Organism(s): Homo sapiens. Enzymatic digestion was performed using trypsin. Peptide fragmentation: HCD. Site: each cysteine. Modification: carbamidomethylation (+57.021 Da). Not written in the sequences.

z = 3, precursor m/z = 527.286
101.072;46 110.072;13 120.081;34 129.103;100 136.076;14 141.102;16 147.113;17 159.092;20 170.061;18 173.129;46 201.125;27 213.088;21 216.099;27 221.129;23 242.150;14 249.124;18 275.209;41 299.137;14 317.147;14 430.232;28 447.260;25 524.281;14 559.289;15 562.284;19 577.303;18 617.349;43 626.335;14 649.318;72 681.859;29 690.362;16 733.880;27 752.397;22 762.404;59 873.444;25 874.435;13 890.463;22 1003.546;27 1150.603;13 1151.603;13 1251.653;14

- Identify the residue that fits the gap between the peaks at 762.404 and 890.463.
  The spacing of 128.059 matches glutamine (Q), whose residue mass is 128.059.

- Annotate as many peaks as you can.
  m/z 147.11: y1 +K
m/z 275.21: y2 +K
m/z 447.26: y4 +GD
m/z 562.28: y5 +D
m/z 649.32: y6 +S
m/z 762.40: y7 +L
m/z 890.46: y8 +Q
m/z 1003.55: y9 +L
m/z 1251.65: y11 +TF
m/z 626.34: y11++
m/z 690.36: y12++ +Q
m/z 733.88: y13++ +S
m/z 201.13: b2 +LS
m/z 430.23: b4 +QT
m/z 577.30: b5 +F
m/z 129.10: y1-H2O
m/z 873.44: y8-NH3
m/z 681.86: y12-NH3++
m/z 559.29: b5-H2O
m/z 173.13: a2
m/z 216.10: internal SQ
m/z 221.13: internal TF-CO
m/z 242.15: internal LQ
m/z 249.12: internal TF
m/z 299.14: internal SQT-H2O
m/z 317.15: internal SQT
m/z 101.07: immonium Q
m/z 120.08: immonium F

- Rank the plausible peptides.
    LSQTFLQLSDGDKK (firm, 99%)

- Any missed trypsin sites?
  Yes: after K13 (1 in all).

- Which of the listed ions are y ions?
  y1, y2, y4, y5, y6, y7, y8, y9, y11, y12 and y13.

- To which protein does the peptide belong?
  Dedicator of cytokinesis protein 2 (DOCK2, Q92608), residues 1783 to 1796.

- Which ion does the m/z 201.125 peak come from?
  Identity of m/z 201.125: b2 - the first 2 residues (LS), charge 1+.